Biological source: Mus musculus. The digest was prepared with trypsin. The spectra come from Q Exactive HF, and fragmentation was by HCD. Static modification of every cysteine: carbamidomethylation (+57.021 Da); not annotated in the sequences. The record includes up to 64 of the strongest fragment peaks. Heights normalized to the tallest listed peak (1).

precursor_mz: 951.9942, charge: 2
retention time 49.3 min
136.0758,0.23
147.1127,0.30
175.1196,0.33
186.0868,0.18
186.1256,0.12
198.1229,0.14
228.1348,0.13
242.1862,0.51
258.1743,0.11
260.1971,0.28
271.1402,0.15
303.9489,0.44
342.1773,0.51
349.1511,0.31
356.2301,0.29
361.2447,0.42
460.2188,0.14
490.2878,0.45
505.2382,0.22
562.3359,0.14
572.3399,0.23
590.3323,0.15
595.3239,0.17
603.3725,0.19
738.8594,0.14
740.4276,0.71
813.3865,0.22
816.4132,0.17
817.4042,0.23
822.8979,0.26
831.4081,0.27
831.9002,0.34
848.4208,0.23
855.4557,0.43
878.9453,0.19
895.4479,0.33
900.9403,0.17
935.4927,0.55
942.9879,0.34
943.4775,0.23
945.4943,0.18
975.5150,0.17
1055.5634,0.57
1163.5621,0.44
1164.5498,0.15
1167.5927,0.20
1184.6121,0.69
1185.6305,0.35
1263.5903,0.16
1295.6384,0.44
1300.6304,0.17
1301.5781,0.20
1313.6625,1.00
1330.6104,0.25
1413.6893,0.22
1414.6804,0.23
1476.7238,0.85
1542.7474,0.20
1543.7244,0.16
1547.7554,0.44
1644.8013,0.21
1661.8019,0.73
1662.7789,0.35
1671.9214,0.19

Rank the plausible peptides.
IKNAYEESLDHLETLK
Confidence: almost certain, 99%
Next best: none in contention

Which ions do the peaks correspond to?
1313.6625: y11, 1476.7238: y12, 1661.8019: y14, 740.4276: y6, 1184.6121: y10, 1055.5634: y9, 242.1862: b2, 490.2878: y4, 1163.5621: b10, 1295.6384: y11-18, 1547.7554: y13, 855.4557: y7, 361.2447: y3, 942.9879: prec-18^2+, 895.4479: y15^2+, 349.1511: NAY internal, 147.1127: y1, 356.2301: b3, 260.1971: y2, 831.4081: y14^2+, 822.8979: y14-17^2+, 1414.6804: b12 M+1, 943.4775: prec-17^2+, 136.0758: Y immonium, 848.4208: b7, 1413.6893: b12, 813.3865: b14-18^2+, 1644.8013: y14-17, 1167.5927: y10-17, 1542.7474: b13, 603.3725: y5, 878.9453: b15^2+, 186.0868: NA internal, 1300.6304: b11, 590.3323: b5, 738.8594: y12^2+, 562.3359: a5